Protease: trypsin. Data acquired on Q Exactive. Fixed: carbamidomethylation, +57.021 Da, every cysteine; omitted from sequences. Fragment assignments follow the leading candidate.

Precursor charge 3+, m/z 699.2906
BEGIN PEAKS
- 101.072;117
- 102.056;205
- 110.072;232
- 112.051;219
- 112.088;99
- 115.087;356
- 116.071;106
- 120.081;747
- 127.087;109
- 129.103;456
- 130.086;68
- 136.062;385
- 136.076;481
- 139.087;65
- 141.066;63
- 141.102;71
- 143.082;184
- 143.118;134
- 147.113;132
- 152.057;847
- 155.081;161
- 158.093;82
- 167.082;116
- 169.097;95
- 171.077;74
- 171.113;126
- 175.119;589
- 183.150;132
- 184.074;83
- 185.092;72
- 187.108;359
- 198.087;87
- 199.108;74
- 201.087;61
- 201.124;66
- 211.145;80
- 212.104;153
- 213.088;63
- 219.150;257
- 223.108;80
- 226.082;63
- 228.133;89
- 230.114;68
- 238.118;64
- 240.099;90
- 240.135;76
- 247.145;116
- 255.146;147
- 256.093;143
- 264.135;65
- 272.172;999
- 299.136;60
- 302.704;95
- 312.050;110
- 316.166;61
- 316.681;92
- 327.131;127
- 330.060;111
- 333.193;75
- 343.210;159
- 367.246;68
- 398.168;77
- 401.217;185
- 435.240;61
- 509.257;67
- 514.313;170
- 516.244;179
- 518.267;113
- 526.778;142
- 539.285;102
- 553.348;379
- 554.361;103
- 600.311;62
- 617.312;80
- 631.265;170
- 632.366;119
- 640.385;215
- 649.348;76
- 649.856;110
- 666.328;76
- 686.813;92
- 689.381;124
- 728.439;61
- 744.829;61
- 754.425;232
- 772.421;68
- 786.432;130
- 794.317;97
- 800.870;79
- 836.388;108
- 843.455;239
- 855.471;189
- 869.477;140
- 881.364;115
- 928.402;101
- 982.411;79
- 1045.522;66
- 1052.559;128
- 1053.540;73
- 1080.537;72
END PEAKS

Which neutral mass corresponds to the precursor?
Neutral mass = 3 × (m/z − 1.00728) = 2094.850 Da.

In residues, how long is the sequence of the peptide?
It has 18 residues.

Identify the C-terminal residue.
It is arginine (R).

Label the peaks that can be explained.
175.119 → y1 +R
272.172 → y2 +P
401.217 → y3 +E
516.244 → y4 +D
631.265 → y5 +D
881.364 → y7 +SY
982.411 → y8 +T
686.813 → y11 2+ +RYA
800.870 → y13 2+ +LD
836.388 → y14 2+ +A
143.082 → b2 +AA
158.093 → y1-NH3
255.146 → y2-NH3
928.402 → y16-H3PO4 2+
212.104 → b3-H3PO4
327.131 → b4-H3PO4
398.168 → b5-H3PO4
115.087 → a2
102.056 → immonium E
112.088 → immonium R-NH3
136.076 → immonium Y

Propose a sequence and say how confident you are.
AAS[Phospho]DALDRYATSYDDEPR, probability 99%

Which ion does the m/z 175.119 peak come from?
The ion observed at m/z 175.119 is y1. It represents the last residue (R), charge 1+.

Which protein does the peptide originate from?
Bacteriophage T5 Orf172 DNA-binding domain-containing protein (NCU01211, Q1K834), residues 257 to 274.

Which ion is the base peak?
m/z: 272.172 | Ion: y2 | Description: the last 2 residues (PR), charge 1+